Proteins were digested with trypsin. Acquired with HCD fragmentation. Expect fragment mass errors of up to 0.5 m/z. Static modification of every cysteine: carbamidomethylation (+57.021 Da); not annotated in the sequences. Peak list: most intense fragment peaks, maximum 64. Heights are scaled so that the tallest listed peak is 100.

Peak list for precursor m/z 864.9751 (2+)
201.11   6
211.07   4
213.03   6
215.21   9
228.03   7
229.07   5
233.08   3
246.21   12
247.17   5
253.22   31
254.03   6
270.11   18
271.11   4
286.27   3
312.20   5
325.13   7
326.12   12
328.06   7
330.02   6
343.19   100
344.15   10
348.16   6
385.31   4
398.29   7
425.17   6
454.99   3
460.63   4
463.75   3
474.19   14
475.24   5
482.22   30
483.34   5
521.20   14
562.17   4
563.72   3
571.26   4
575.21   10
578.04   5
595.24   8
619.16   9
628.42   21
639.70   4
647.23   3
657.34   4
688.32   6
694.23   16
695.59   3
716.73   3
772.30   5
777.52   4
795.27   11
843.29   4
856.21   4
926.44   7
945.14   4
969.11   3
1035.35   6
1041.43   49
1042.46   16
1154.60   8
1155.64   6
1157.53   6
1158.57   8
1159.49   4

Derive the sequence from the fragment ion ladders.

Precursor neutral mass is 1727.936 Da (m/z 864.9751, charge state 2+).

y ladder, starting at 19.018 for water plus a proton, read from the C-terminus:
y2 246.21: +227.19 = a gap that fits A + R, or K/Q + V, or L/I + N (order open)
y3 343.19: +96.98 = P
y4 474.19: +131.00 = M
y5 575.21: +101.02 = T
y6 688.32: +113.11 = L/I
y? 1035.35: +347.03 = residues not identified by this step
The last y ion falls 693.59 short of MH+, which corresponds to residues not identified by this step

From the N-terminus, the b series, with one proton (1.007) as its origin:
b2 270.11: +269.10 = a gap that fits L/I + R (order open)
b4 482.22: +212.11 = a gap that fits D + P, or L/I + V (order open)
b5 595.24: +113.02 = L/I
b6 694.23: +98.99 = V
b7 795.27: +101.04 = T
b8 926.44: +131.17 = M
b9 1041.43: +114.99 = D
b10 1154.60: +113.17 = L/I

Putting the steps together: (269.10 Da)(212.11 Da)LVTMDLTMP(227.19 Da). This is not a full sequence. L is written for L/I.

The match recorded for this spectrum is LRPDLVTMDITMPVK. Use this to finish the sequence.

LR accounts for the 269.10 gap (calc. 269.185).
PD accounts for the 212.11 gap (calc. 212.080).
VK accounts for the 227.19 gap (calc. 227.163).
The whole peptide comes to 1727.931 Da, against 1727.936 measured.

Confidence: very high, 99%
Peak labels: 228.03 [y2-H2O]; 246.21 [y2]; 253.22 [b2-NH3]; 270.11 [b2]; 325.13 [y3-H2O]; 326.12 [y3-NH3]; 343.19 [y3]; 474.19 [y4]; 475.24 [y4 M+1]; 482.22 [b4]; 483.34 [b4 M+1]; 521.20 [b9++]; 575.21 [y5]; 595.24 [b5]; 628.42 [b11++]; 688.32 [y6]; 694.23 [b6]; 795.27 [b7]; 926.44 [b8]; 1035.35 [y9]; 1041.43 [b9]; 1042.46 [b9 M+1]; 1154.60 [b10]; 1155.64 [b10 M+1]